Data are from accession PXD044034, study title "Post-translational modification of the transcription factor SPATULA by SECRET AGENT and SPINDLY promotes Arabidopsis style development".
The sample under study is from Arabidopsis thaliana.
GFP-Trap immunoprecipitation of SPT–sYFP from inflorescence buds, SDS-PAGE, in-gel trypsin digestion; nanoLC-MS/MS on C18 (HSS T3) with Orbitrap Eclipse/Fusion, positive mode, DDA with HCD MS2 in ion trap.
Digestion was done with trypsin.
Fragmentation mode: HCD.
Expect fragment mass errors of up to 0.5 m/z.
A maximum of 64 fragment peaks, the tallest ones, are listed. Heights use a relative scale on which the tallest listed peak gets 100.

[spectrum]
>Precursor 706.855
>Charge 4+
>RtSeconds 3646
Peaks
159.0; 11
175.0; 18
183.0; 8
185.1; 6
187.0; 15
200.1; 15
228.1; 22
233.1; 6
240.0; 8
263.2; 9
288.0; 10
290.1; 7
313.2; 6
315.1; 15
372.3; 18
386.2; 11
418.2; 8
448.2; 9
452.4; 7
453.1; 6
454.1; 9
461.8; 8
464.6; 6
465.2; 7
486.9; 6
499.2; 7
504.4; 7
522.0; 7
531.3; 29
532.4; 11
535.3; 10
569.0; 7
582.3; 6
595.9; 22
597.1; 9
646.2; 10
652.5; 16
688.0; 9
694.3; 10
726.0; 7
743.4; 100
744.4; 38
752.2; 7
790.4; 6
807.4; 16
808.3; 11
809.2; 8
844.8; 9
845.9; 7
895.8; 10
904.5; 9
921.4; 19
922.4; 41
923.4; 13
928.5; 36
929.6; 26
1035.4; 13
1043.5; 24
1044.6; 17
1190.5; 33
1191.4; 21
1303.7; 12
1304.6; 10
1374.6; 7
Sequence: LNIGHSN[Deamidated]ANITGEQALFDGQPDLKDR (confidence 45%) or LNIGHSNAN[Deamidated]ITGEQALFDGQPDLKDR (confidence 45%) or LNIGHSNANITGEQALFDGQPDLKDR picked at isotope +1 (confidence 5%)
Measured neutral mass: 2823.391 Da
Marked peaks for the first candidate: y1 = 175.0; a2 = 200.1; b2 = 228.1; y2 = 290.1; a3 = 313.2; y6 2+ = 372.3; y3 = 418.2; b9 2+ = 461.8; y8 2+ = 465.2; y4 = 531.3; y4 isotope = 532.4; b5 = 535.3; y10 2+ = 595.9; y5 = 646.2; y12 2+ = 688.0; b14 2+ = 726.0; y6 = 743.4; y6 isotope = 744.4; b8-H2O = 790.4; y14-H2O 2+ = 807.4; y15 2+ = 844.8; y16 2+ = 895.8; b9-H2O or y25 3+ = 904.5; b9 = 922.4; b9 isotope = 923.4; y8 = 928.5; y8 isotope = 929.6; b10 = 1035.4; y9 = 1043.5; y10 = 1190.5; y10 isotope = 1191.4; y11 = 1303.7; y12 = 1374.6